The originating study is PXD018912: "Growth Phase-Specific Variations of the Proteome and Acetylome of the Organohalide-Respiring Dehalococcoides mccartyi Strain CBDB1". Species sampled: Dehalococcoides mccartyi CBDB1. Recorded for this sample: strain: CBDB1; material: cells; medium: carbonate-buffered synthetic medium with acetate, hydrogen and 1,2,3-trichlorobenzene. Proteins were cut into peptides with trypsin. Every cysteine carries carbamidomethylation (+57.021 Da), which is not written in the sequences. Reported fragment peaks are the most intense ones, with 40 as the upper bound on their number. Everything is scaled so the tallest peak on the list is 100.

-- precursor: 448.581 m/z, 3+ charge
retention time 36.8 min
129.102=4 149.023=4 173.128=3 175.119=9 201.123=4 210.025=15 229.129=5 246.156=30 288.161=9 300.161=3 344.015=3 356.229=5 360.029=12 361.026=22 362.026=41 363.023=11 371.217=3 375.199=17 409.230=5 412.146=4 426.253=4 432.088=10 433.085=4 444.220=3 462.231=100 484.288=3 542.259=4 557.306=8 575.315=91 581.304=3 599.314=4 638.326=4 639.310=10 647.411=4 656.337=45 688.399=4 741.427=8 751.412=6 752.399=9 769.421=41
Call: KVQQDGILSEAR (99%)
Elemental formula: C56H98N18O20
Intensity explained: 74%
Taxon: Dehalococcoides mccartyi
Observed mass: 1342.721 Da
Fragment annotation: 462.231 = y4 | 575.315 = y5 | 656.337 = b6 | 769.421 = b7 | 246.156 = y2 | 375.199 = y3 | 639.310 = b6-NH3 | 752.399 = b7-NH3 | 175.119 = y1 | 288.161 = y5²⁺ | 557.306 = y5-H2O | 741.427 = a7 | 751.412 = b7-H2O | 356.229 = b3 | 229.129 = y2-NH3 | 688.399 = y6 | 599.314 = b5 | 638.326 = b6-H2O | 201.123 = internal LS | 173.128 = internal LS-CO | 300.161 = b5²⁺ | 581.304 = b5-H2O | 444.220 = y4-H2O | 484.288 = b4